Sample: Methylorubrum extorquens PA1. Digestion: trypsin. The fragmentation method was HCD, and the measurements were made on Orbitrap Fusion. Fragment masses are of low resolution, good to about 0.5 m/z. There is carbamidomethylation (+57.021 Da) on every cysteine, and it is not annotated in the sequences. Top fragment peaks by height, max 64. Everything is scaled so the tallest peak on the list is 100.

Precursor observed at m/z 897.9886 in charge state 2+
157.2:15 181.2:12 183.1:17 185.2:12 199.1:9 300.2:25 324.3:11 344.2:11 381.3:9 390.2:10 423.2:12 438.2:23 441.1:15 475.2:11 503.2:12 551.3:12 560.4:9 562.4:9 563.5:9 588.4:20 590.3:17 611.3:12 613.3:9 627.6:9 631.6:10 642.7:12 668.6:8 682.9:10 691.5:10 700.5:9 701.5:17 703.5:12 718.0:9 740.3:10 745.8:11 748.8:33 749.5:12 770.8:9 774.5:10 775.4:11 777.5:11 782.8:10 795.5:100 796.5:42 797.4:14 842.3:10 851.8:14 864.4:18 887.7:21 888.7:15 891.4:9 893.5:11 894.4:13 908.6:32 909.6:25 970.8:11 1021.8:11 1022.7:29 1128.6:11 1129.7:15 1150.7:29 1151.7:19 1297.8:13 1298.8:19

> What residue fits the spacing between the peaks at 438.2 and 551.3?
The residue mass of leucine or isoleucine (L/I) is 113.1, which matches the gap of 113.1.

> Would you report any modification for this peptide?
No reportable modification.

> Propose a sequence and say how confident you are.
LADPTFELLPFLGFSK
Certainty: 99%

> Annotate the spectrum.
{"157.2": "a2", "185.2": "b2", "300.2": "b3", "381.3": "y3", "438.2": "y4", "551.3": "y5", "748.8": "y13^2", "774.5": "b7", "777.5": "y7-H2O", "795.5": "y7", "796.5": "y7 13C", "908.6": "y8", "1021.8": "y9", "1150.7": "y10", "1151.7": "y10 13C", "1297.8": "y11"}